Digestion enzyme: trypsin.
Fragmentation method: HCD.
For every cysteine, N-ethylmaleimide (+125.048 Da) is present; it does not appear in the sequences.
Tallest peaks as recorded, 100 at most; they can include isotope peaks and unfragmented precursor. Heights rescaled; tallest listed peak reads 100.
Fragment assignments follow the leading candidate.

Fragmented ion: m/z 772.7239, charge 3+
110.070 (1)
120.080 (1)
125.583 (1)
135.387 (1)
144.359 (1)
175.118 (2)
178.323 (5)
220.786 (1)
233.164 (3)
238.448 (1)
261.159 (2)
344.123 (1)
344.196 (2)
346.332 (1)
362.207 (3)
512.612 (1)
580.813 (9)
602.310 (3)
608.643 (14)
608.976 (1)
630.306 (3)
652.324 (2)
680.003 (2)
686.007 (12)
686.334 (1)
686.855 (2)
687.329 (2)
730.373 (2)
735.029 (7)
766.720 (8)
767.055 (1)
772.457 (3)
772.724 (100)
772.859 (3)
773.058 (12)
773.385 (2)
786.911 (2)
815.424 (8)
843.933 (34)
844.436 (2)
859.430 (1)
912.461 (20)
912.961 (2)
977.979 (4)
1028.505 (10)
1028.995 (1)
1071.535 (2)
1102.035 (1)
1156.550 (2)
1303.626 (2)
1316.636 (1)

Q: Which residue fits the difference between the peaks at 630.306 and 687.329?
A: The gap amounts to 57.023; the matching residue is glycine (G) at residue mass 57.021.

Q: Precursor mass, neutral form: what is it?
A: Take the m/z, subtract 1.00728, multiply what remains by 3, and you get 2315.150 Da.

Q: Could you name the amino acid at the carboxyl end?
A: Arginine, written R.

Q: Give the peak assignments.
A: 175.118 y1+ +R; 580.813 y9++; 686.855 y11++ +PD; 730.373 y12++ +S; 786.911 y13++ +L; 815.424 y14++ +G; 843.933 y15++ +G; 912.461 y16++ +H; 977.979 y17++ +M; 652.324 y17+++; 1028.505 y18++ +T; 686.007 y18+++; 1102.035 y19++ +F; 735.029 y19+++; 261.159 b2+ +IF; 362.207 b3+ +T; 630.306 b5+ +MH; 687.329 b6+ +G; 1156.550 b11+; 1071.535 b19++; 344.196 b3-H2O+; 233.164 a2+; 602.310 a5+; 766.720 precursor-H2O+++; 772.724 precursor+++; 110.070 imm H; 120.080 imm F; 767.055 precursor-H2O+++ isotope; 773.058 precursor+++ isotope; 844.436 y15++ isotope; 912.961 y16++ isotope

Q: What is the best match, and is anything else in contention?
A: IFTMHGGLSPDLQSMEQIRR - 99%